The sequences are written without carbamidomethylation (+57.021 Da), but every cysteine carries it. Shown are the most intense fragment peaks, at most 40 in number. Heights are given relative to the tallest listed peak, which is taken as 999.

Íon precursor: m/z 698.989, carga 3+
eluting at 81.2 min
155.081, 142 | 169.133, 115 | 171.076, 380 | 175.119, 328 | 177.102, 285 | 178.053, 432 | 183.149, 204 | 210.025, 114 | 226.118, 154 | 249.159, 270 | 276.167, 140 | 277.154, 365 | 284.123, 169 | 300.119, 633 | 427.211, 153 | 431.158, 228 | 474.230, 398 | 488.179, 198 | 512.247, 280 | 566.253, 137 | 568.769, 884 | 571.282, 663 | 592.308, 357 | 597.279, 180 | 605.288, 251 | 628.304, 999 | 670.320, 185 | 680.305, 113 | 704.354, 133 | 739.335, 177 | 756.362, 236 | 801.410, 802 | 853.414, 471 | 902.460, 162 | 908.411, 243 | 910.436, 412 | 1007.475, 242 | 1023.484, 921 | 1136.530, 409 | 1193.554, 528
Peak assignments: 175.119 = y1 | 474.230 = y4 | 571.282 = y5 | 628.304 = y6 | 756.362 = y7 | 853.414 = y8 | 427.211 = y8++ | 910.436 = y9 | 1023.484 = y10 | 512.247 = y10++ | 1136.530 = y11 | 568.769 = y11++ | 1193.554 = y12 | 597.279 = y12++ | 739.335 = y7-NH3 | 177.102 = a2 | 155.081 = internal GP | 171.076 = internal P(+15.99)G | 226.118 = internal PQ | 284.123 = internal GP(+15.99)P(+15.99) | 300.119 = internal P(+15.99)GE | 431.158 = internal P(+15.99)GEM | 488.179 = internal P(+15.99)GEMG | 566.253 = internal P(+15.99)P(+15.99)GPQG
Peptide candidates:
  GFP(+15.99)GEMGPIGP(+15.99)P(+15.99)GPQGPP(+15.99)GER (prob. 0.55)
  GFPGEM(+15.99)GPIGP(+15.99)P(+15.99)GPQGPP(+15.99)GER (prob. 0.05)
The site of the modification is ambiguous.

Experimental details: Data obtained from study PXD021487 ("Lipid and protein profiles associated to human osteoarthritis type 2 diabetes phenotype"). The sample comes from Homo sapiens. Cartilage proteins digested with trypsin; peptides trapped and separated on a PepMap C18 nano column (180 min acetonitrile gradient), Q Exactive positive mode DDA top-10; label-free quantification in Proteome Discoverer 2.2. Recorded for this sample: material: cartilage tissue; clinical group: osteoarthritis; extract: tryptic peptide digest. Cleavage enzyme: trypsin. MS instrument: Q Exactive | fragmentation: HCD.